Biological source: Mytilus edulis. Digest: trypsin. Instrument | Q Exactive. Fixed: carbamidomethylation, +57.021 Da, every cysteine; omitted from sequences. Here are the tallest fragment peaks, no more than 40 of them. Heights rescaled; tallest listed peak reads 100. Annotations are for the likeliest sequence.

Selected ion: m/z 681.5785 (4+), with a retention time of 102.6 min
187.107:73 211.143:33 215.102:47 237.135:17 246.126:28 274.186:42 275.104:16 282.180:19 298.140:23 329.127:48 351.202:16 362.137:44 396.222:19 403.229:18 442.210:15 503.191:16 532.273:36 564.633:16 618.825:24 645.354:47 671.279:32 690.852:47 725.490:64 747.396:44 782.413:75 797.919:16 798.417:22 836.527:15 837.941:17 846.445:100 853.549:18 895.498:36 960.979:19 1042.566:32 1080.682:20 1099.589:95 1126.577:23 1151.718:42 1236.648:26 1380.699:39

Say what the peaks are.
274.19 [y2 +VR], 403.23 [y3 +E], 532.27 [y4 +E], 645.35 [y5 +L], 782.41 [y6 +H], 895.50 [y7 +I], 1042.57 [y8 +F], 1099.59 [y9 +G], 1236.65 [y10 +H], 618.83 [y10²⁺], 1380.70 [y12 +GS], 690.85 [y12²⁺], 747.40 [y13²⁺ +L], 797.92 [y14²⁺ +T], 846.45 [y15²⁺ +P], 564.63 [y15³⁺], 960.98 [y17²⁺ +ND], 215.10 [b2 +DV], 362.14 [b3 +M[+15.9949]], 298.14 [b3-CH4SO], 187.11 [a2], 329.13 [internal-PAC], 442.21 [internal-PACL], 503.19 [internal-CLND], 671.28 [internal-PACLND], 798.42 [y14²⁺ 13C]

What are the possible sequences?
{"DVM[+15.9949]PACLNDPTLGSHGFIHLEEVR": "high"}

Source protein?
EPHX4 (MEDL_55303, A0A8S3ULQ1), residues 24 to 47.

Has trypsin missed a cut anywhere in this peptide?
None.

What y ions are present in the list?
y2, y3, y4, y5, y6, y7, y8, y9, y10, y12, y13, y14, y15 and y17.